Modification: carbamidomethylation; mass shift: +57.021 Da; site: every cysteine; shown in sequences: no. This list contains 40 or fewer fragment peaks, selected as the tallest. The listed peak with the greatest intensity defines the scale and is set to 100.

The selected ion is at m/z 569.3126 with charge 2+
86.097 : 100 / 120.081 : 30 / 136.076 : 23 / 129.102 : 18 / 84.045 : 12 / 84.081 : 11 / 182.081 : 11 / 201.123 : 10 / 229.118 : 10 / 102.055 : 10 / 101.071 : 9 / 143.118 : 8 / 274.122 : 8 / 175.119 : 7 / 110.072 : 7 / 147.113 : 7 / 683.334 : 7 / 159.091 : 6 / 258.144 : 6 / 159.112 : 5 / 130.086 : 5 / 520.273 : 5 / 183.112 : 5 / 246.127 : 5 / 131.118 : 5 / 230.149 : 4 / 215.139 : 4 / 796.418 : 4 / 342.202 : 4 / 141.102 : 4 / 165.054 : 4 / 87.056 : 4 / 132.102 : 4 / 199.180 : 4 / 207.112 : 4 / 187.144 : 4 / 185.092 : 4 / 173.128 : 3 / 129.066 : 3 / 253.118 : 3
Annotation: 84.045 Q-NH3 immonium | 84.081 K-NH3 immonium | 86.097 L/I immonium | 101.071 Q immonium | 129.102 y1-H2O+ | 130.086 y1-NH3+ | 136.076 Y immonium | 147.113 y1+ | 201.123 a2+ | 229.118 b2+ | 258.144 y2-NH3+ | 342.202 b3+ | 520.273 y5+ | 683.334 y6+ | 796.418 y7+
Suggested sequence: IDILYTGSQK (confidence 99%)
PTMs: none; Chemical formula: C51H84N12O17; Theoretical neutral mass: 1136.6077 Da; Precursor error: +2.6 ppm; Bond coverage: 5 of 9; Precursor neutral mass: 1136.611 Da; Residues whose order the peaks leave open: I1-D2, T6-Q9

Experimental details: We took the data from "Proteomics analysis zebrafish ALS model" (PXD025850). The sample originates from Danio rerio. Sample details: material: whole larvae; time: 6 days post fertilization. Cleaved with trypsin. The instrument used was Q Exactive.